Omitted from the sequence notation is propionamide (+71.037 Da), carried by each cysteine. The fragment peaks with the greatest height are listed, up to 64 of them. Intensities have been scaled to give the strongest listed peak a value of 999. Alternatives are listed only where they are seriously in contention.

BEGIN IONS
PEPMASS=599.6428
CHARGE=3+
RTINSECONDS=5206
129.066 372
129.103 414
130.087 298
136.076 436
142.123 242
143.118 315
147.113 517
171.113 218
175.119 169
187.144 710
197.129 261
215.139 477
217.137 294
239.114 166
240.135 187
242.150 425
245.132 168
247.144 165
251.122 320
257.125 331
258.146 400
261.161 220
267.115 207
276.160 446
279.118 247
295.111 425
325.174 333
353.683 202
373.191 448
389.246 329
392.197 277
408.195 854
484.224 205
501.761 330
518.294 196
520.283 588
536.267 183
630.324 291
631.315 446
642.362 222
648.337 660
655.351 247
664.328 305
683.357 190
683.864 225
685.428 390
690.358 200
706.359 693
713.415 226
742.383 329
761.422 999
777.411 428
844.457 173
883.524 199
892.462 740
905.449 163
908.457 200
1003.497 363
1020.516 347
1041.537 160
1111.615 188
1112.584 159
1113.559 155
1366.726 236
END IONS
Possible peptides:
  M[+15.9949]FLLQGAQMLQMLEK (prob. 0.99)
PTMs: oxidation on M1
Molecular formula: C79H133N19O22S3
Error: +1.7 ppm
Share of listed intensity explained: 56%
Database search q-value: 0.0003
Stretches of unproven order: M1-F2, L4-G6
Fragment assignments: y(6) = 761.422 | b(3) = 408.195 | y(7) = 892.462 | b(6) = 706.359 | y(5) = 648.337 | y(4) = 520.283 | y(1) = 147.113 | QML internal = 373.191 | b(5)-H2O = 631.315 | y(2) = 276.160 | b(2) = 295.111 | LQ internal = 242.150 | y(1)-H2O = 129.103 | y(2)-H2O = 258.146 | GA internal = 129.066 | y(8)-NH3 = 1003.497 | y(8) = 1020.516 | QGA internal = 257.125 | y(8)-H2O(2+) = 501.761 | y(3) = 389.246 | y(1)-NH3 = 130.087 | ML-CO internal = 217.137 | y(5)-H2O = 630.324 | b(6)-CH4SO = 642.362 | FL internal = 261.161 | a(2) = 267.115 | ML internal = 245.132 | b(8) = 905.449
Likely interfering peptide: LTLYDIAHTPGVAADLSHIETR (4+, m/z 599.06): y(1) = 175.119 | b(2) = 215.139 | y(4) = 518.294 | y(5) = 655.351 | y(6) = 742.383 | y(9) = 1041.537

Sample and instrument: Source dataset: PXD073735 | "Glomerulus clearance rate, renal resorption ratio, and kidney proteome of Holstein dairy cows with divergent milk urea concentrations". The biological material was derived from Bos taurus. The study asks why Holstein dairy cows with high milk urea concentrations have lower renal clearance of urea, uric acid and creatinine. It compares renal clearance and the kidney cortex and medulla proteome of 9 high-milk-urea cows with 9 low-milk-urea cows kept on the same diet. The sample: strain: German Holstein; material: kidney cortex and medulla; medium: total mixed ration, 15% crude protein. Proteolysis: trypsin. MS instrument: Q Exactive HF.